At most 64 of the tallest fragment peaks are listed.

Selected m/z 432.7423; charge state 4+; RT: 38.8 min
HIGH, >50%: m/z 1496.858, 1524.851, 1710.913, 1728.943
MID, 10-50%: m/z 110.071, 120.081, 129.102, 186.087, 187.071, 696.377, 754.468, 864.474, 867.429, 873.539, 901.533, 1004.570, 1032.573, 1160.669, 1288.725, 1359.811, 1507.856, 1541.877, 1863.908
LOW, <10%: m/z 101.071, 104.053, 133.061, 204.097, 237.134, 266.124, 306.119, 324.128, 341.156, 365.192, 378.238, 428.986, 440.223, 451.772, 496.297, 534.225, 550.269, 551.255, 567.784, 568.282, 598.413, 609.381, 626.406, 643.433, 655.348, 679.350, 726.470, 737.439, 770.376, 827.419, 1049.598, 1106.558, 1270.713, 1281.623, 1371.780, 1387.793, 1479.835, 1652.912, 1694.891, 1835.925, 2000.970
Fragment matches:
ion	m/z
y2	204.097
y3	341.156
y4	440.223
y5	568.282
y6	696.377
y7	827.419
b5	626.406
b6	754.468
b7	901.533
b8	1032.573
b9	1160.669
b10	1288.725
b11	1387.793
b12	1524.851
b13	1652.912
y2-H2O	186.087
y2-NH3	187.071
y3-NH3	324.128
y5-NH3	551.255
y6-NH3	679.350
b4-NH3	496.297
b5-NH3	609.381
b6-NH3	737.439
b10-H2O	1270.713
a5	598.413
a6	726.470
a7	873.539
a12	1496.858
precursor++	864.474
internal VH	237.134
internal HQ	266.124
internal QVH	365.192
immonium Q	101.071
immonium M	104.053
immonium H	110.071
immonium F	120.081
Best hit: RRSLIQFMKQVHQG (confidence 99%)
Modified residues: none
Elemental formula: C75H126N26O19S
Calculated mass: 1726.9413 Da
Precursor error: -0.7 ppm
Intensity explained: 64%
Bonds covered: 9 of 13
Source protein: Carboxypeptidase D (CPD, E1BLR9)
Position in protein: 781-794
Order taken from the database: R1-I5

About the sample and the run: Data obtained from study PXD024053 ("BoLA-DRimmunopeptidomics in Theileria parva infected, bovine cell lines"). The biological source of the sample is Bos taurus. No enzymatic digestion preceded the measurement of these peptides.